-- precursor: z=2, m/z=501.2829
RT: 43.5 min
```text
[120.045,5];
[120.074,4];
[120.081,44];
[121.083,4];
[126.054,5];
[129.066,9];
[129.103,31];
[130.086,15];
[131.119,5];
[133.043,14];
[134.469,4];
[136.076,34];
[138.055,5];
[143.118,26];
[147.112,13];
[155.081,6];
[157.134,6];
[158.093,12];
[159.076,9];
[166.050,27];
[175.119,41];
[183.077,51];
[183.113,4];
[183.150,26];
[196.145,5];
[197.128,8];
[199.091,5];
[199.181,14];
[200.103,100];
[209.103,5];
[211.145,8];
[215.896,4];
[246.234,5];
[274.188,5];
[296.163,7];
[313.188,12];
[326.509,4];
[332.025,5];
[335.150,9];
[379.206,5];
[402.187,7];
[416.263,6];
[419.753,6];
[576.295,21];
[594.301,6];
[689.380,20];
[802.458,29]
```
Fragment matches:
y1 175.12
y3 416.26
y4 576.30
y5 689.38
y6 802.46
b2 200.10
b3 313.19
y1-NH3 158.09
b2-NH3 183.08
b3-NH3 296.16
imm(C(cam)) 133.04
Sequences that fit:
1. AQLLC[Carbamidomethyl]QLR [almost certain]
Elemental formula: C42H76N14O12S
Calculated mass: 1000.5488 Da
Precursor error: +2.5 ppm
Backbone bonds with an ion: 5 of 7
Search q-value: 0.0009
Source protein: Beta-galactoside alpha-2,6-sialyltransferase 2 (ST6GAL2, Q96JF0)
Location: 249-256
Taxon: Homo sapiens
Observed mass: 1000.551 Da

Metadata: Sample origin: Homo sapiens. Sample details: strain: A549; time: 48 h; medium: DMEM + 10% FBS 24 h, then serum-free DMEM 24 h. Proteins were subjected to digestion with trypsin. The peptide ions were fragmented by HCD; the mass spectrometer was Q Exactive.